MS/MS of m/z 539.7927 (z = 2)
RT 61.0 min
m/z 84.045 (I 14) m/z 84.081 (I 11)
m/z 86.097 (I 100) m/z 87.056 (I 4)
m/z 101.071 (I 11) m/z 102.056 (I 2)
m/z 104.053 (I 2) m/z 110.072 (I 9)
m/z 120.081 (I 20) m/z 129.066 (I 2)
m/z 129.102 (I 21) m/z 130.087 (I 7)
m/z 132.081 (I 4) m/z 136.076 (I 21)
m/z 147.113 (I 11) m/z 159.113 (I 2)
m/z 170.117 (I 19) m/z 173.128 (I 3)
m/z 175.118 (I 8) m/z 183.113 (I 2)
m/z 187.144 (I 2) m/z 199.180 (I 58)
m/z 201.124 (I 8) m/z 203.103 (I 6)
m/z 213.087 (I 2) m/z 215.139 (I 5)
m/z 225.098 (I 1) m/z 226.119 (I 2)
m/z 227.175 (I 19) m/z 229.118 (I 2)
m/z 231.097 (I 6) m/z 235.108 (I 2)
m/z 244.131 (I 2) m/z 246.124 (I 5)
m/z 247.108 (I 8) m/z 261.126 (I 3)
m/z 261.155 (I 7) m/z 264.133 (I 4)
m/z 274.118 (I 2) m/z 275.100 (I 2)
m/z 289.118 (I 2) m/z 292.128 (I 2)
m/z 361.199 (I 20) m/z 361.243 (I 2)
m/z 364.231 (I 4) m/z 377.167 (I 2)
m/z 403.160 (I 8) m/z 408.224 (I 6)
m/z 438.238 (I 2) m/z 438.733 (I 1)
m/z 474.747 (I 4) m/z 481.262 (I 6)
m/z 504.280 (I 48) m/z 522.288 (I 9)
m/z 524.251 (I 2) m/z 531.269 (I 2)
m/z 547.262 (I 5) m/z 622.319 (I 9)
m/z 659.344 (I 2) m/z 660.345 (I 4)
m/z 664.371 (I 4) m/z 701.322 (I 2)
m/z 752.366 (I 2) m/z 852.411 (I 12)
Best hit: LLTEVDFNK
Confidence in the match: 95%
Next best: none found
Theoretical neutral mass: 1077.5706 Da; Precursor error: +0.2 ppm; Matched intensity: 58%; Backbone bonds with an ion: 5 of 8; Neutral mass: 1077.571 Da
Labelled peaks:
mz,ion
147.113,y1+
261.155,y2+
408.224,y3+
622.319,y5+
852.411,y7+
227.175,b2+
129.102,y1-H2O+
130.087,y1-NH3+
244.131,y2-NH3+
199.180,a2+
187.144,int LT-CO
201.124,int EV-CO
203.103,int TE-CO
213.087,int TE-H2O
215.139,int LT
229.118,int EV
231.097,int TE
84.045,immonium E-H2O
84.081,immonium K-NH3
86.097,immonium L/I
87.056,immonium N
102.056,immonium E
120.081,immonium F

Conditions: Biological source: Homo sapiens. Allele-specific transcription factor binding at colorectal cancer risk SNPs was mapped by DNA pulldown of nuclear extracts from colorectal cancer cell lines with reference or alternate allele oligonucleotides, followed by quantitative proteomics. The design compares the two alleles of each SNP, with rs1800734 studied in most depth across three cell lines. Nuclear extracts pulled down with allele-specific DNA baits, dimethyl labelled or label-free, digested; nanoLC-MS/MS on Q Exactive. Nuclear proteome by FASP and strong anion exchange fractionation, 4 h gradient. The sample: strain: SNU175. Digestion enzyme: trypsin. Fragmentation mode: HCD.